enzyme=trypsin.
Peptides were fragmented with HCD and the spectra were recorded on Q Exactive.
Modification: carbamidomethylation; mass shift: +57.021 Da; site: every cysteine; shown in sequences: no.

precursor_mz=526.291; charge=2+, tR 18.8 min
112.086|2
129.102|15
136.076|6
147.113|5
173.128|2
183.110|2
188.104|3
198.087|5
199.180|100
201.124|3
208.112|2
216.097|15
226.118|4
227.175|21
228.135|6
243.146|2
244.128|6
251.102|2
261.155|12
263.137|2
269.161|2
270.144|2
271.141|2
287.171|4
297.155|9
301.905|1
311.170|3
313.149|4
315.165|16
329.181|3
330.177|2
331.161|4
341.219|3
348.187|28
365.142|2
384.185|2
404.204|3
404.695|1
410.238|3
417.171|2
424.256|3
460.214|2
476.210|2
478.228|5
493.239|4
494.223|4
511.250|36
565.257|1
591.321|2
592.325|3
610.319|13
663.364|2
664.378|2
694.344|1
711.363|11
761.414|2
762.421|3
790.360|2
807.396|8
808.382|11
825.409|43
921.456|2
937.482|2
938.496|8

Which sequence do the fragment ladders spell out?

A precursor at m/z 526.291 with charge 2+ means a neutral mass of 1050.567 Da.

y series, reading in from the C-terminus, initial value water plus a proton (19.018):
y1 147.113: +128.095 = K
y2 261.155: +114.042 = N
y3 348.187: +87.032 = S
y4 511.250: +163.063 = Y
y5 610.319: +99.069 = V
y6 711.363: +101.044 = T
y7 825.409: +114.046 = N
y8 938.496: +113.087 = L/I
Spacing between the final y ion and MH+: 113.08 = L/I

b fragments, read from the N-terminus, starting with one proton (1.007):
b2 227.175: +226.168 = a mass that would fit L/I + L/I
b3 341.219: +114.044 = N

IINTVYSNK is the matched peptide, and its calculated mass is 1050.571 Da. The ladders do not distinguish L from I.

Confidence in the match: very strong, 99%
Ions assigned: 147.113 -> y1 +K, 261.155 -> y2 +N, 348.187 -> y3 +S, 511.250 -> y4 +Y, 610.319 -> y5 +V, 711.363 -> y6 +T, 825.409 -> y7 +N, 938.496 -> y8 +I, 227.175 -> b2 +II, 341.219 -> b3 +N, 129.102 -> y1-H2O, 243.146 -> y2-H2O, 244.128 -> y2-NH3, 330.177 -> y3-H2O, 331.161 -> y3-NH3, 493.239 -> y4-H2O, 494.223 -> y4-NH3, 694.344 -> y6-NH3, 807.396 -> y7-H2O, 808.382 -> y7-NH3, 404.204 -> y7-H2O²⁺, 404.695 -> y7-NH3²⁺, 424.256 -> b4-H2O, 199.180 -> a2, 173.128 -> internal-TV-CO, 188.104 -> internal-NT-CO, 198.087 -> internal-NT-H2O, 201.124 -> internal-TV, 216.097 -> internal-NT, 228.135 -> internal-IN, 251.102 -> internal-YS, 263.137 -> internal-VY, 297.155 -> internal-NTV-H2O, 311.170 -> internal-INT-H2O, 315.165 -> internal-NTV, 329.181 -> internal-INT, 365.142 -> internal-YSN, 478.228 -> internal-NTVY, 136.076 -> imm Y